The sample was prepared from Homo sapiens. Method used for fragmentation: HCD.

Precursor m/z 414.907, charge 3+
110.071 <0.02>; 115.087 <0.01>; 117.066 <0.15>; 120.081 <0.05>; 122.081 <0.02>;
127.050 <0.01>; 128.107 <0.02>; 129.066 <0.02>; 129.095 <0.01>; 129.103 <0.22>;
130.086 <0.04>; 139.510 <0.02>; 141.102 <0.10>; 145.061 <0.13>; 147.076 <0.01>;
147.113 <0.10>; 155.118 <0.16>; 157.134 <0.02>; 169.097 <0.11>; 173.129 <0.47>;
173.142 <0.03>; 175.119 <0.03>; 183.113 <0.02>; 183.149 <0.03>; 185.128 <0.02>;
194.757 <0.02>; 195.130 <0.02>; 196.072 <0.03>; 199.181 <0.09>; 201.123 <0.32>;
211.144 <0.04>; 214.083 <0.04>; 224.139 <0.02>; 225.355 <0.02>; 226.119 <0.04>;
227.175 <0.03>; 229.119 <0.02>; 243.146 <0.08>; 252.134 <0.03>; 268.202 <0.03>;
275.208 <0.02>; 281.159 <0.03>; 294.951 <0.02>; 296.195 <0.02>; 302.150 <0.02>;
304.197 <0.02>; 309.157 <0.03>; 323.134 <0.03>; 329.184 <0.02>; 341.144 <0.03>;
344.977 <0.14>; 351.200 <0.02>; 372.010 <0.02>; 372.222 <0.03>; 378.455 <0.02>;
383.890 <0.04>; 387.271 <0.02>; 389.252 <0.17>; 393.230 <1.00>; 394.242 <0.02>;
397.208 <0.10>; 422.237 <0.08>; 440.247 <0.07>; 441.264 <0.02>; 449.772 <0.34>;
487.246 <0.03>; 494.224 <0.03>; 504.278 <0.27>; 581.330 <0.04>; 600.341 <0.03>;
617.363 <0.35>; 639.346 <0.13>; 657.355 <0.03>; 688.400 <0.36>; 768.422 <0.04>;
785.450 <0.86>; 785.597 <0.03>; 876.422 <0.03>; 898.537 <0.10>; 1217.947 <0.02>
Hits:
- GSSILPALDNKK, 0.99
Modifications: none | Intensity explained: 81% | Bond coverage: 9 of 11 | Precursor neutral mass: 1241.699 Da | Stretches of unproven order: G1-S2, S3-I4
Matched peaks:
a2+ 117.066
b2-H2O+ 127.050
y1-H2O+ 129.103
y1-NH3+ 130.086
internal PA-CO 141.102
b2+ 145.061
y1+ 147.113
internal AL-CO 157.134
internal PA 169.097
internal SI-CO 173.129
internal SI-H2O 183.113
internal LP-CO 183.149
internal AL 185.128
y3++ 195.130
internal IL-CO 199.181
internal SI 201.123
internal LP 211.144
b3-H2O+ 214.083
internal IL 227.175
internal LD 229.119
internal NK 243.146
y2+ 275.208
y3-NH3+ 372.222
y3+ 389.252
y7++ 393.230
internal PALD 397.208
b5-H2O+ 440.247
y8-NH3++ 441.264
y8++ 449.772
y4+ 504.278
y5-NH3+ 600.341
y5+ 617.363
internal PALDNK 639.346
y6+ 688.400
y7-NH3+ 768.422
y7+ 785.450
y8+ 898.537